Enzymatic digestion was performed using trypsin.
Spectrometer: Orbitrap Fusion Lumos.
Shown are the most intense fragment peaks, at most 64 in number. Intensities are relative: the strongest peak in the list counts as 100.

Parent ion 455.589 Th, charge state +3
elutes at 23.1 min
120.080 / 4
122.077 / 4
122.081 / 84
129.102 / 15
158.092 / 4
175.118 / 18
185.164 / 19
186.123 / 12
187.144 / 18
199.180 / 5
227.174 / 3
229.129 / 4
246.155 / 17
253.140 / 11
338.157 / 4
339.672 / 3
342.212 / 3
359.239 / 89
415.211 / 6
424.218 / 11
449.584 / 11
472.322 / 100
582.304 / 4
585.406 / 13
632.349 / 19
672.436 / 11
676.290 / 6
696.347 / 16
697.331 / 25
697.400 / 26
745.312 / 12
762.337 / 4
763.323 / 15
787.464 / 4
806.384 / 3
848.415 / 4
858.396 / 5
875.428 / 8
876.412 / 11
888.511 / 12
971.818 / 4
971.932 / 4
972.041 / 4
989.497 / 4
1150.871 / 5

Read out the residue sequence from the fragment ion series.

From precursor m/z 455.589 and charge 3+, the neutral mass comes to 1363.745 Da.

y series, reading in from the C-terminus, initial value water plus a proton (19.018):
y1 175.118: +156.100 = R
y2 246.155: +71.037 = A
y3 359.239: +113.084 = L/I
y4 472.322: +113.083 = L/I
y5 585.406: +113.084 = L/I
y6 672.436: +87.030 = S
y7 787.464: +115.028 = D
y8 888.511: +101.047 = T
Last y ion to whole peptide (MH+): 476.24 = a stretch that the mass alone does not identify

From these steps alone: [476.24]TDSLLLAR. Read L as L or I.

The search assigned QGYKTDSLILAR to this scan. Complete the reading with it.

476.24 = QGYK (calculated 476.238)
The peptide's calculated mass is 1363.746 Da.

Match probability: 99%
Fragment matches:
mz,ion
158.092,a2+
175.118,y1+
199.180,internal LI-CO
227.174,internal LI
229.129,y2-NH3+
246.155,y2+
338.157,b6-H2O++
342.212,y3-NH3+
359.239,y3+
449.584,p-H2O+++
472.322,y4+
585.406,y5+
672.436,y6+
676.290,b6-NH3+
762.337,b7-H2O+
763.323,b7-NH3+
787.464,y7+
875.428,b8-H2O+
876.412,b8-NH3+
888.511,y8+
989.497,b9-NH3+